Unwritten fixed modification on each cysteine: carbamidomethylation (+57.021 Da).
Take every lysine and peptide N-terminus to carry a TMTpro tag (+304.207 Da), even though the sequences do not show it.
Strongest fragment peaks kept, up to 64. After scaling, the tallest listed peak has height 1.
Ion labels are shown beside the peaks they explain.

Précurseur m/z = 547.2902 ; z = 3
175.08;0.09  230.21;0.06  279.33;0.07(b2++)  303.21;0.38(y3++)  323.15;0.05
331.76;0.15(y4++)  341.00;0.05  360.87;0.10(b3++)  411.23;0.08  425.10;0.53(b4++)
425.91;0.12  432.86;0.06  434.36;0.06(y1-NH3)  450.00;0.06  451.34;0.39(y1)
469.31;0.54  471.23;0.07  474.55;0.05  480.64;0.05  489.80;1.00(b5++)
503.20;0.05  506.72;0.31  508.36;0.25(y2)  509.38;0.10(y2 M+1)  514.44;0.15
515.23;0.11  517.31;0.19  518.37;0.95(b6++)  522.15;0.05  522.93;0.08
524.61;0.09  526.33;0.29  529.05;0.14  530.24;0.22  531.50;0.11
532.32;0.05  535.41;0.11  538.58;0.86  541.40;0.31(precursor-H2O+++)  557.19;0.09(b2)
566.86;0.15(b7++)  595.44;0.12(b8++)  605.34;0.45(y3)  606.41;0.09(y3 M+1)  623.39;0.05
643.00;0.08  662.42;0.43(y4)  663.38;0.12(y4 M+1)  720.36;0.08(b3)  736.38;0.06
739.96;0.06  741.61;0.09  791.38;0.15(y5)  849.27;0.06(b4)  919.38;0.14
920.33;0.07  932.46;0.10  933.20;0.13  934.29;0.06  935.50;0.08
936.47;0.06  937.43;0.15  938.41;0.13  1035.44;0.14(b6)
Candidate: S(+27.99)HYEEGPGK (confidence 0.85); alternatively something else (confidence 0.15)
Modifications: formylation on S1 | Calculated mass: 1638.8499 Da | Precursor mass error: -0.7 ppm | Backbone bonds with an ion: 7 of 8 | Protein: Cytochrome c oxidase subunit 7C, mitochondrial (Cox7c, P17665) | Location: 17-25 | Observed mass: 1638.849 Da | Order not fixed by the main ion series: S1-H2

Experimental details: The sample comes from Mus musculus. Protease used: trypsin. Setup: Orbitrap Eclipse, CID. Expect fragment mass errors of up to 0.5 m/z.